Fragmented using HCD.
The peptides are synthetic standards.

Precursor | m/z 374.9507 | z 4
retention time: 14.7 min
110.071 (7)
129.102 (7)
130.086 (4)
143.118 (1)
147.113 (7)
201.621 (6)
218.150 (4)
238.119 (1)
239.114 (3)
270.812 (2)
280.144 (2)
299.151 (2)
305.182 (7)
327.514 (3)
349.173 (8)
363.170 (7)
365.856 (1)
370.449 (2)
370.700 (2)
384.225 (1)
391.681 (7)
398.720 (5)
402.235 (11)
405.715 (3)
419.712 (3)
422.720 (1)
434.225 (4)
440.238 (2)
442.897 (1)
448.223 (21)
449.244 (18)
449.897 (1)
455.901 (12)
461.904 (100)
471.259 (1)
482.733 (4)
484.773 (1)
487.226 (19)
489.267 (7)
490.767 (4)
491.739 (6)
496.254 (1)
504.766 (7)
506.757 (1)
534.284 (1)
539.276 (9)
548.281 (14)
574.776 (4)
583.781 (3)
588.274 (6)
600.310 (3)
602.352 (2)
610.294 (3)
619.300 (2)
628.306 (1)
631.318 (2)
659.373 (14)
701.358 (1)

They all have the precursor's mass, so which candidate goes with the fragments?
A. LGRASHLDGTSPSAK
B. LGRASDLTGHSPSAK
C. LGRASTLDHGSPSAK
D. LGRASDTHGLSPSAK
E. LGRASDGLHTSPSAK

Option D: LGRASDTHGLSPSAK.

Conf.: confident
Marked peaks: 461.90 is y14^3+; 448.22 is b9^2+; 449.24 is y9^2+; 548.28 is b11^2+; 659.37 is y7; 402.24 is y4; 539.28 is b11-H2O^2+; 147.11 is y1; 129.10 is y1-H2O; 110.07 is immonium H; 489.27 is y5; 305.18 is y3; 504.77 is b10^2+; 201.62 is y4^2+; 398.72 is y8^2+; 218.15 is y2; 130.09 is y1-NH3; 419.71 is b8^2+; 600.31 is b6; 239.11 is TH internal; 602.35 is y6; 631.32 is b13-H2O^2+; 299.15 is b9^3+; 440.24 is y9-H2O^2+; 370.45 is precursor-H2O^4+; 370.70 is precursor-H2O^4+ isotope; 280.14 is b8^3+; 384.23 is y4-H2O; 442.90 is y13^3+; 471.26 is y5-H2O; 143.12 is a2; 701.36 is b7; 506.76 is y10^2+; 496.25 is b10-NH3^2+; 365.86 is b11^3+